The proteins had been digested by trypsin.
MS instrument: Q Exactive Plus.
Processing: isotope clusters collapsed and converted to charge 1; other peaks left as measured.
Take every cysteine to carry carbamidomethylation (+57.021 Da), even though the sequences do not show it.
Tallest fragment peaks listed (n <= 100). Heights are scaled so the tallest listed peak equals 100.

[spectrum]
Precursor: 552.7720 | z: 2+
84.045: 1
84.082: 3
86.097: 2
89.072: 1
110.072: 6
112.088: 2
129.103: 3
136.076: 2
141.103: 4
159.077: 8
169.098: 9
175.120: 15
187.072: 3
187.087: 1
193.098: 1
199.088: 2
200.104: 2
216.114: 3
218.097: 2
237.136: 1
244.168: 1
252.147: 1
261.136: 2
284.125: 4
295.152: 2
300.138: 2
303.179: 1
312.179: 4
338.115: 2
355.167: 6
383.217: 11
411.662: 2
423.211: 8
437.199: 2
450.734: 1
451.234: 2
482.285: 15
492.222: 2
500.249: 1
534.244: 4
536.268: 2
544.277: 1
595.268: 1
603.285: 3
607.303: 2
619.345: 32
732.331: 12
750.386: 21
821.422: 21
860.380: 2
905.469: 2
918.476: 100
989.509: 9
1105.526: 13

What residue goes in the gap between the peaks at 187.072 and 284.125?
Observed 97.053, residue mass 97.053, matched to proline (P).

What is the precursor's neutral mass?
From (m/z − 1.00728) × 2 we get 1103.529 Da.

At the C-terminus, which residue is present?
That is arginine (R).

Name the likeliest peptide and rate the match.
DAPAMHVAHR
Confidence: 99%

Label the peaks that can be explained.
m/z 110.072: immonium H
m/z 112.088: immonium R-NH3
m/z 141.103: internal-AP-CO
m/z 159.077: a2
m/z 169.098: internal-AP
m/z 175.120: y1
m/z 187.072: b2
m/z 237.136: internal-HV
m/z 284.125: b3
m/z 295.152: y2-NH3
m/z 300.138: internal-PAM
m/z 312.179: y2
m/z 383.217: y3
m/z 437.199: internal-PAMH
m/z 482.285: y4
m/z 536.268: internal-PAMHV
m/z 607.303: internal-PAMHVA
m/z 619.345: y5
m/z 750.386: y6
m/z 821.422: y7
m/z 918.476: y8
m/z 989.509: y9

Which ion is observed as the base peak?
That peak, m/z 918.476, is y8: the last 8 residues (PAMHVAHR), charge 1+.

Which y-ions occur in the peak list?
y1, y2, y3, y4, y5, y6, y7, y8 and y9.